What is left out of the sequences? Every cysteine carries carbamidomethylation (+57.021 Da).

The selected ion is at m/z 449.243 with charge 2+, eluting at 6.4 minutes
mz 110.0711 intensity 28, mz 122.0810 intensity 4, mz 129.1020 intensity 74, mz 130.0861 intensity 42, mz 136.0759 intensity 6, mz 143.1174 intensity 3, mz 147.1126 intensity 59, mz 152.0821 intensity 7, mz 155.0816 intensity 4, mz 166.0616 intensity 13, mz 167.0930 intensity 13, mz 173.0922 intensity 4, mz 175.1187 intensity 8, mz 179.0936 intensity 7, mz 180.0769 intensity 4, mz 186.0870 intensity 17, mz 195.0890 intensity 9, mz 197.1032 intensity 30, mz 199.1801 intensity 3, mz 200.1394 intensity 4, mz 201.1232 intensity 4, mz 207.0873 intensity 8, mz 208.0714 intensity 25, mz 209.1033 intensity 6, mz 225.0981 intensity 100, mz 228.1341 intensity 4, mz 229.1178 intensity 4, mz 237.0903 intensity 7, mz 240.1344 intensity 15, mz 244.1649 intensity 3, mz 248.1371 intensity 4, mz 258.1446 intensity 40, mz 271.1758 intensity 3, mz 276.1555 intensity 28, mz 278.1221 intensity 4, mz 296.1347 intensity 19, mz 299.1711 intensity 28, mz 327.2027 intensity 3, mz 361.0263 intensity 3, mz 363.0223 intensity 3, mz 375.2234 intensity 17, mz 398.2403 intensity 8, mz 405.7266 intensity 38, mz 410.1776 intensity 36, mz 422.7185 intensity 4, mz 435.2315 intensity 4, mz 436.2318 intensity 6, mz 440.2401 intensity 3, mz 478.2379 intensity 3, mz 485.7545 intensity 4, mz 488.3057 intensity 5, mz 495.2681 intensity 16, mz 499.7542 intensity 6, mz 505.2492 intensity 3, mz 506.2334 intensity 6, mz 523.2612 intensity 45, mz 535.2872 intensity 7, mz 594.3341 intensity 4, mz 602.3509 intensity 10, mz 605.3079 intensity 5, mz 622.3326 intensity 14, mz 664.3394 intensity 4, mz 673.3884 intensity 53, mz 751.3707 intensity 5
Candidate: SHANIVEK
Assignment confidence: confident, 99%
Elemental formula: C38H64N12O13
Share of listed intensity explained: 81%
Bond coverage: 7 of 7
Precursor neutral mass: 896.471 Da
What each peak is:
mz 110.0711 intensity 28 <imm H>, mz 122.0810 intensity 4 <n/a>, mz 129.1020 intensity 74 <y1-H2O+>, mz 130.0861 intensity 42 <y1-NH3+>, mz 136.0759 intensity 6 <n/a>, mz 143.1174 intensity 3 <n/a>, mz 147.1126 intensity 59 <y1+>, mz 152.0821 intensity 7 <n/a>, mz 155.0816 intensity 4 <n/a>, mz 166.0616 intensity 13 <n/a>, mz 167.0930 intensity 13 <n/a>, mz 173.0922 intensity 4 <n/a>, mz 175.1187 intensity 8 <n/a>, mz 179.0936 intensity 7 <n/a>, mz 180.0769 intensity 4 <n/a>, mz 186.0870 intensity 17 <int. AN>, mz 195.0890 intensity 9 <n/a>, mz 197.1032 intensity 30 <a2+>, mz 199.1801 intensity 3 <n/a>, mz 200.1394 intensity 4 <int. NI-CO>, mz 201.1232 intensity 4 <int. VE-CO>, mz 207.0873 intensity 8 <b2-H2O+>, mz 208.0714 intensity 25 <n/a>, mz 209.1033 intensity 6 <int. HA>, mz 225.0981 intensity 100 <b2+>, mz 228.1341 intensity 4 <int. NI>, mz 229.1178 intensity 4 <int. VE>, mz 237.0903 intensity 7 <n/a>, mz 240.1344 intensity 15 <n/a>, mz 244.1649 intensity 3 <n/a>, mz 248.1371 intensity 4 <n/a>, mz 258.1446 intensity 40 <y2-H2O+>, mz 271.1758 intensity 3 <n/a>, mz 276.1555 intensity 28 <y2+>, mz 278.1221 intensity 4 <b3-H2O+>, mz 296.1347 intensity 19 <b3+>, mz 299.1711 intensity 28 <int. ANI>, mz 327.2027 intensity 3 <int. NIV>, mz 361.0263 intensity 3 <n/a>, mz 363.0223 intensity 3 <n/a>, mz 375.2234 intensity 17 <y3+>, mz 398.2403 intensity 8 <int. ANIV>, mz 405.7266 intensity 38 <y7++>, mz 410.1776 intensity 36 <b4+>, mz 422.7185 intensity 4 <n/a>, mz 435.2315 intensity 4 <n/a>, mz 436.2318 intensity 6 <int. HANI>, mz 440.2401 intensity 3 <p-H2O++>, mz 478.2379 intensity 3 <n/a>, mz 485.7545 intensity 4 <n/a>, mz 488.3057 intensity 5 <y4+>, mz 495.2681 intensity 16 <a5+>, mz 499.7542 intensity 6 <n/a>, mz 505.2492 intensity 3 <b5-H2O+>, mz 506.2334 intensity 6 <b5-NH3+>, mz 523.2612 intensity 45 <b5+>, mz 535.2872 intensity 7 <n/a>, mz 594.3341 intensity 4 <a6+>, mz 602.3509 intensity 10 <y5+>, mz 605.3079 intensity 5 <b6-NH3+>, mz 622.3326 intensity 14 <b6+>, mz 664.3394 intensity 4 <n/a>, mz 673.3884 intensity 53 <y6+>, mz 751.3707 intensity 5 <b7+>

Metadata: Sample conditions: organism: human gut metagenome; material: feces (ex vivo cultured gut microbiota). The proteins were cleaved with trypsin. These are HCD spectra acquired on Orbitrap Exploris 480.